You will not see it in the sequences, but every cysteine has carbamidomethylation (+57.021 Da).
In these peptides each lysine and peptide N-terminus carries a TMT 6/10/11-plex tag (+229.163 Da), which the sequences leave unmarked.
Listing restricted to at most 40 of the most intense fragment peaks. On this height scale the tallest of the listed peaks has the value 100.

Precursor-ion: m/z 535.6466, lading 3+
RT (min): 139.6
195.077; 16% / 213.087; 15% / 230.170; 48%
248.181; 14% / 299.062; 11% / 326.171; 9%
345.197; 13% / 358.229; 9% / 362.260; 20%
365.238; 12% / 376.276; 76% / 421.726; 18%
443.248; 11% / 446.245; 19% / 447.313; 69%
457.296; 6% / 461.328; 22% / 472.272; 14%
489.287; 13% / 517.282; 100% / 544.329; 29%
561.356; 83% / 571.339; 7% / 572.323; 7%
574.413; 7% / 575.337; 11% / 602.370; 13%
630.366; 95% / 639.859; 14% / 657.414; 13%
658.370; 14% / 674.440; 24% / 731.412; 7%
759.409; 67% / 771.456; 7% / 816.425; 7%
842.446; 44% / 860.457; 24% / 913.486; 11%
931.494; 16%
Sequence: DTALETALNAK (prob. 99%)
Molecular formula: C64[13C]8H123N15[15N]2O23 | Precursor error: -0.4 ppm | Matched intensity: 76% | From protein: SWI/SNF-related matrix-associated actin-dependent regulator of chromatin subfamily A member 4 (SMARCA4, P51532) | Residues: 427-437 | Organism: Homo sapiens
Peak annotations: 230.170 (whole tag) | 345.197 (b1+) | 376.276 (y1+) | 446.245 (b2+) | 447.313 (y2+) | 489.287 (a3+) | 517.282 (b3+) | 544.329 (y3-NH3+) | 561.356 (y3+) | 571.339 (y9-H2O++) | 602.370 (a4+) | 630.366 (b4+) | 657.414 (y4-NH3+) | 674.440 (y4+) | 731.412 (a5+) | 759.409 (b5+) | 842.446 (b6-H2O+) | 860.457 (b6+) | 913.486 (b7-H2O+) | 931.494 (b7+)

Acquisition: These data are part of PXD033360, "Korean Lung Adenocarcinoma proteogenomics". Sample organism: Homo sapiens. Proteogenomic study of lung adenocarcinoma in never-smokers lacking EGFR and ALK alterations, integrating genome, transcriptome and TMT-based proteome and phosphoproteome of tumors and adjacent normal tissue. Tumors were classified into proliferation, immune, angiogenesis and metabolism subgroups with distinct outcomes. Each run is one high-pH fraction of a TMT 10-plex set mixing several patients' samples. Conditions of this sample: material: lung tissue; clinical group: never-smoker lung adenocarcinoma without EGFR or ALK alteration; extract: tryptic peptides, high-pH reversed-phase fraction, global proteome; fraction: 10. Proteins were subjected to digestion with trypsin. Precursors were fragmented using HCD; instrument: Q Exactive.